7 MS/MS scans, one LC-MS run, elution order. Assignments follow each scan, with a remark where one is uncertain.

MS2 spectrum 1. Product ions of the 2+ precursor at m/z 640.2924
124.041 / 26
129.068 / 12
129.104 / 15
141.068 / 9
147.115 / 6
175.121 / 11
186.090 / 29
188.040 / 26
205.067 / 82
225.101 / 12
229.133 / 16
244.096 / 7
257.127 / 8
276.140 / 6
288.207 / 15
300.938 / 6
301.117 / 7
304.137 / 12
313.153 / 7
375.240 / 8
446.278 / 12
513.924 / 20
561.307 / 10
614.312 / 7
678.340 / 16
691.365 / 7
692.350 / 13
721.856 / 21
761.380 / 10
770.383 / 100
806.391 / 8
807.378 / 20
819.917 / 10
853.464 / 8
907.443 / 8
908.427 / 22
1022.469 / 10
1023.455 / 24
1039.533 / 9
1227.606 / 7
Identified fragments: y(1) +R at 175.121 | y(2) +L at 288.207 | y(3) +S at 375.240 | y(4) +A at 446.278 | y(5) +N(deam) at 561.307 | y(6) +M at 692.350 | y(7) +D at 807.378 | y(8) +T at 908.427 | y(9) +D at 1023.455 | b(2) +AG at 129.068 | b(3) +G at 186.090 | b(4) +A at 257.127 | a(4) at 229.133 | int GAD at 244.096 | int GGAD at 301.117
Sequences that fit:
* AGGADTDMN(deam)ASLR (very high)
Share of listed intensity explained: 32% | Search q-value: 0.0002 | Neutral mass: 1278.570 Da

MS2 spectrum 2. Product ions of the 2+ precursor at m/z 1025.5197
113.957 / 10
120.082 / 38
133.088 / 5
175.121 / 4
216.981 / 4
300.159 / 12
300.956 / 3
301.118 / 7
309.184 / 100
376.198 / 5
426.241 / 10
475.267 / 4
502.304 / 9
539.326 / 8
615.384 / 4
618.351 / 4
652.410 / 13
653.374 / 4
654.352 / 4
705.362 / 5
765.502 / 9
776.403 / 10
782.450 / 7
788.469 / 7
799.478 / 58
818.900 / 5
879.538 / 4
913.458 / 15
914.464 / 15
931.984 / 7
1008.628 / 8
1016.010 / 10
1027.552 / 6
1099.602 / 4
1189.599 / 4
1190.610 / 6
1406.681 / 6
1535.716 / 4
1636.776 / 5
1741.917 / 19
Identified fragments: y(1) +R at 175.121 | y(3) +SN at 376.198 | y(4) +V at 475.267 | y(6) +TE at 705.362 | y(7) +A at 776.403 | y(8) +H at 913.458 | y(10) +YI at 1189.599 | b(3) +ADL at 300.159 | y(8)+i at 914.464 | y(10)+i at 1190.610
Sequences that fit:
* ADLLTESEYIHATEVSNR picked at isotope +2 (high)
Share of listed intensity explained: 17% | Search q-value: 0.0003 | Neutral mass: 2049.025 Da (M+2 peak)

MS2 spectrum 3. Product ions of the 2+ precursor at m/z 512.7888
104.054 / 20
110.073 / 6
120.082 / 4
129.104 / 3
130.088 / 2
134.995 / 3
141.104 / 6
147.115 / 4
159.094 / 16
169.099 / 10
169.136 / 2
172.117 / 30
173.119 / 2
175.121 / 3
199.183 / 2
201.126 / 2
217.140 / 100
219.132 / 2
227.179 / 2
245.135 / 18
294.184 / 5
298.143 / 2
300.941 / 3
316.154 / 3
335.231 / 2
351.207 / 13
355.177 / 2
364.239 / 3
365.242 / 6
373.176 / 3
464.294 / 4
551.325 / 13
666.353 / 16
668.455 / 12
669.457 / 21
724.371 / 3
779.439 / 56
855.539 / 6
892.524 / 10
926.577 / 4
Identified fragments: y(1) +K at 147.115 | y(2) +F at 294.184 | y(3) +G at 351.207 | y(4) +L at 464.294 | y(5) +S at 551.325 | y(6) +D at 666.353 | y(7) +L at 779.439 | y(8) +I at 892.524 | b(2) +MI at 245.135 | y(1)-18 at 129.104 | y(1)-17 at 130.088 | a(2) at 217.140 | int IL-28 at 199.183 | int SL at 201.126 | int IL at 227.179 | int LDS-18 at 298.143 | int LDS at 316.154 | int DSLG at 373.176 | imm(M) at 104.054 | imm(F) at 120.082
Sequences that fit:
* MILDSLGFK picked at isotope +1 (very high)
Share of listed intensity explained: 67% | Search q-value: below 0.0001 | Neutral mass: 1023.563 Da (M+1 peak)

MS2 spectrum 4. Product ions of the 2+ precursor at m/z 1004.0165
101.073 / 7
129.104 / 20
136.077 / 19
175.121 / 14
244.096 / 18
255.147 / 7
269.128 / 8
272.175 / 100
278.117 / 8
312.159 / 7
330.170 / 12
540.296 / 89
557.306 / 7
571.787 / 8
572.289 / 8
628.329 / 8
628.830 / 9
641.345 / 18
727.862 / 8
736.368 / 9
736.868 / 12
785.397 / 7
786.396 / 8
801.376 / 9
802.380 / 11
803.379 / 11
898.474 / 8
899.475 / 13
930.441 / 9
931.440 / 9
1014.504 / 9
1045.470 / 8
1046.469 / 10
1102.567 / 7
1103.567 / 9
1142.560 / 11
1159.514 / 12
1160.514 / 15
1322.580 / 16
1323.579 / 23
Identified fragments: y(10) at 1102.567 | y(1)-18 at 129.104 | y(14)-17^2 at 785.397 | y(10)+i at 1103.567
Sequences that fit:
* TSMVWLANPNNPTGVFEK picked at isotope +2 (low)
* ENVVTEREANLM(ox)MVSLR (very low)
Different peptides fit this precursor.
Neutral mass: 2006.018 Da (M+2 peak)

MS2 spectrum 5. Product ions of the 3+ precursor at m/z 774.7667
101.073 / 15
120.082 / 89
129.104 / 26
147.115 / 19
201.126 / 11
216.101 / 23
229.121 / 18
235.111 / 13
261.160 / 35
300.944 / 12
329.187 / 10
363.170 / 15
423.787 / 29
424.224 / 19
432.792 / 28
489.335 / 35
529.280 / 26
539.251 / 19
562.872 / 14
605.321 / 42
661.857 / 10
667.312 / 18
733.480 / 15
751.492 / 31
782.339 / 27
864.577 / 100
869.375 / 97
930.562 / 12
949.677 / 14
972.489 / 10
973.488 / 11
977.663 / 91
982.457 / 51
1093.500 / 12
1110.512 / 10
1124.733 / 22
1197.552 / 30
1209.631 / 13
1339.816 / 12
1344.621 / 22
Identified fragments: y(1) +K at 147.115 | y(2) +N at 261.160 | y(3) +Y at 424.224 | y(4) +D at 539.251 | y(5) +Q at 667.312 | y(6) +D at 782.339 | y(7) +S at 869.375 | y(8) +L at 982.457 | y(9) +Q at 1110.512 | y(10) +S at 1197.552 | y(11) +F at 1344.621 | b(7) at 751.492 | b(8) +L at 864.577 | b(8)^2 at 432.792 | b(9) +I at 977.663 | b(9)^2 at 489.335 | b(10) +F at 1124.733 | b(10)^2 at 562.872 | b(12) +SQ at 1339.816 | y(1)-18 at 129.104 | y(9)-17 at 1093.500 | b(7)-18 at 733.480 | b(8)-18^2 at 423.787 | int LS at 201.126 | int SQ at 216.101 | int FS at 235.111 | int SQL at 329.187 | int FSQ at 363.170 | imm(Q) at 101.073 | imm(F) at 120.082
Sequences that fit:
* LVRPALTLIFSQLSDQDYNK picked at isotope +1 (very high)
Share of listed intensity explained: 85% | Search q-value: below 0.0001 | Neutral mass: 2321.278 Da (M+1 peak)

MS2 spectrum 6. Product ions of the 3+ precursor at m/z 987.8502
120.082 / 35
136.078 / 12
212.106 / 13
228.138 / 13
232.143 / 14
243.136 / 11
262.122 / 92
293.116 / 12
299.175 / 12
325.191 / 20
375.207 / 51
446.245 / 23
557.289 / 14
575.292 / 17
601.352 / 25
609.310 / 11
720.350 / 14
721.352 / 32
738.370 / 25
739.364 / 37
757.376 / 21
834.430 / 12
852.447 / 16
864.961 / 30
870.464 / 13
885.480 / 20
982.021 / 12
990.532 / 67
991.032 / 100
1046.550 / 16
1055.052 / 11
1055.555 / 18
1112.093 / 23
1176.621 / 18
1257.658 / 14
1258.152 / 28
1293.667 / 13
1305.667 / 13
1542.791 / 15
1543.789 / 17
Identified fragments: y(2) +GR at 232.143 | y(6) at 601.352 | y(8) +FH at 885.480 | y(14) at 1542.791 | y(20)^2 at 1112.093 | y(22)^2 +YE at 1258.152 | y(23)^2 +A at 1293.667 | b(2) +FN at 262.122 | b(3) +L at 375.207 | b(4) +A at 446.245 | b(5) +Y at 609.310 | y(18)-18^2 at 982.021 | b(6)-18 at 720.350 | int NLA at 299.175 | imm(F) at 120.082 | imm(Y) at 136.078 | b(6)-18+i at 721.352 | y(14)+i at 1543.789
Sequences that fit:
* FNLAYELEPN(deam)LLTANELEFHGALQGR picked at isotope +1 (low)
* FNLAYELEPNLLTANELEFHGALQGR picked at isotope +2 (very low)
* FNLAYELEPNLLTAN(deam)ELEFHGALQGR picked at isotope +1 (very low)
A deamidated peptide is hard to tell from a heavier isotope of the unmodified one.
Neutral mass: 2960.529 Da (M+1 peak)

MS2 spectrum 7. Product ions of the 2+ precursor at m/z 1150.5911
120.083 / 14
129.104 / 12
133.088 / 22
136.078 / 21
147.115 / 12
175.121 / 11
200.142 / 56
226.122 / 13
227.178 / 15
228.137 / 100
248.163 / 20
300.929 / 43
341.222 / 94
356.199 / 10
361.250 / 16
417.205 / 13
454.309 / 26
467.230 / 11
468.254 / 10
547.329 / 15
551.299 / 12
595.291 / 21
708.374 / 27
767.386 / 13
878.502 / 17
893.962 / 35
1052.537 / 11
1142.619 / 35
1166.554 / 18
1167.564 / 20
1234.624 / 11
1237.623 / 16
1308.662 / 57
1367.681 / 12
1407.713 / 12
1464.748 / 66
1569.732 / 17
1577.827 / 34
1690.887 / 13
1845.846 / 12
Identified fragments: y(1) +K at 147.115 | y(2) +T at 248.163 | y(3) +L at 361.250 | y(4) +W at 547.329 | y(11) at 1367.681 | y(13) +SD at 1569.732 | y(15) +FE at 1845.846 | b(2) +NI at 228.137 | b(3) +I at 341.222 | b(4) +I at 454.309 | y(1)-18 at 129.104 | a(2) at 200.142 | imm(F) at 120.083
Sequences that fit:
* NIIIFESDTVDN(deam)FNEWLTK picked at isotope +1 (low)
* NIIIFESDTVDNFN(deam)EWLTK picked at isotope +1 (low)
Neutral mass: 2299.168 Da (M+1 peak)

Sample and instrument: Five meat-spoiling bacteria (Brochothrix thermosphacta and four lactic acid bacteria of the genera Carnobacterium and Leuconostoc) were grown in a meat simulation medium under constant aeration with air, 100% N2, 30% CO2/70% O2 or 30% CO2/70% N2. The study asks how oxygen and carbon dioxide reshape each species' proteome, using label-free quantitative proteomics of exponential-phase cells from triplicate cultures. Conditions of this sample: material: bacterial cells; medium: meat simulation medium; time: exponential growth phase. The peptides result from digestion with trypsin. Instrument: Q Exactive HF-X, HCD.